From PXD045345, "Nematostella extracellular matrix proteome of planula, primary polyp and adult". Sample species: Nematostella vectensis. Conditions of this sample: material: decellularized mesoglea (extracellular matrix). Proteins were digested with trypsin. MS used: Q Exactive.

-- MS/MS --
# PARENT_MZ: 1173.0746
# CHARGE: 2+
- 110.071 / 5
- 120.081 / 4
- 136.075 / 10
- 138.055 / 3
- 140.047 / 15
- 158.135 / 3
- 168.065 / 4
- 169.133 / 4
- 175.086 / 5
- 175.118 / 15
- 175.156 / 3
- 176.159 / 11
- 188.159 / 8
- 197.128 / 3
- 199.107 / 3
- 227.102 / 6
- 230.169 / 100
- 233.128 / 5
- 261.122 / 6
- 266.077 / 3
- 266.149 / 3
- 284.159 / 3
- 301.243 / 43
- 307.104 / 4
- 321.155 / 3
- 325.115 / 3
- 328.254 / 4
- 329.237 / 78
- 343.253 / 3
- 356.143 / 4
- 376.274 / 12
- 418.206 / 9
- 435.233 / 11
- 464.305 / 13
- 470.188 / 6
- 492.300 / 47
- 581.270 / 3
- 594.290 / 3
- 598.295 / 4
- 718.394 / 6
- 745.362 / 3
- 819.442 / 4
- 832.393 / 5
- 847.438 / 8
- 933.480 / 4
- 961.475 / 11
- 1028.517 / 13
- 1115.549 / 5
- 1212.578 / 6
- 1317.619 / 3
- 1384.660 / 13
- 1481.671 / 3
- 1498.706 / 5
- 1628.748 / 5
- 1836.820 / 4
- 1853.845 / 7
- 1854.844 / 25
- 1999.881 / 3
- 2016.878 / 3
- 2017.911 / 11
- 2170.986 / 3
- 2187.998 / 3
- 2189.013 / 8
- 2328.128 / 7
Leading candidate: [TMT6plex]-VYPEENPGW[Oxidation]PVSFYPYR [more likely than not, 70%]; else [TMT6plex]-VYPEENP[Oxidation]GWPVSFYPYR [less likely, 20%]
Too few site-determining ions to place the modification firmly.
From protein: Sodium/potassium-transporting ATPase subunit beta (NEMVEDRAFT_v1g237547, A7SVE8)
Location: 223-239
Matched peaks for the first candidate: immonium F (120.081); immonium Y (136.075); internal-PV-CO (169.133); y1 (175.118); internal-PV (197.128); internal-PE-CO (199.107); internal-PE (227.102); cleaved tag (230.169); internal-YP-CO (233.128); internal-YP (261.122); internal-PVS-H2O (266.149); internal-PVS (284.159); a1 (301.243); y2-NH3 (321.155); b1 (329.237); internal-PEE (356.143); y3-NH3 (418.206); y3 (435.233); a2 (464.305); internal-PEEN (470.188); b2 (492.300); y4-NH3 (581.270); internal-PVSFY (594.290); y4 (598.295); b4 (718.394); y5 (745.362); a5 (819.442); y6 (832.393); b5 (847.438); a6 (933.480); b6 (961.475); y8 (1028.517); b8 (1115.549); y9-H2O (1212.578); b9 (1317.619); y11 (1384.660); y12-NH3 (1481.671); y12 (1498.706); y15-NH3 (1836.820); y15 (1853.845); y16-NH3 (1999.881); y16 (2016.878)